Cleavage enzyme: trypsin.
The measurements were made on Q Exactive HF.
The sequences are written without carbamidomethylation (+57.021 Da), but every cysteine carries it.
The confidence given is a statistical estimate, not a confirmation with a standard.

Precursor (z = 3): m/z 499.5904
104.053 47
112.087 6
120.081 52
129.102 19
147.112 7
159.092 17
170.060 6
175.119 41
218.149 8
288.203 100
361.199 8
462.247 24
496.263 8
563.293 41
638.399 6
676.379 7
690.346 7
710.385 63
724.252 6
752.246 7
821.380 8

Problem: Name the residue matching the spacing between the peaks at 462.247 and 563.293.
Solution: gap=101.046; residue=threonine (T); residue mass=101.048

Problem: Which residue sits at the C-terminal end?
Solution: That is arginine (R).

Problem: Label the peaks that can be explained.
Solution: 175.119: y1+ +R; 361.199: y2+ +W; 462.247: y3+ +T; 563.293: y4+ +T; 676.379: y5+ +L; 690.346: b6+; 821.380: b7+ +M; 104.053: imm(M); 112.087: imm(R-NH3); 120.081: imm(F); 159.092: imm(W)

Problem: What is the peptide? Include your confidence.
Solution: KEIFDGMLTTWR
Confidence in the match: 0.99

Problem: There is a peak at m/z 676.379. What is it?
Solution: m/z 676.379 is labelled y5+, which refers to the last 5 residues (LTTWR), charge 1+.

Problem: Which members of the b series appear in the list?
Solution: b6 and b7.

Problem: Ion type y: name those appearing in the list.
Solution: y1, y2, y3, y4 and y5.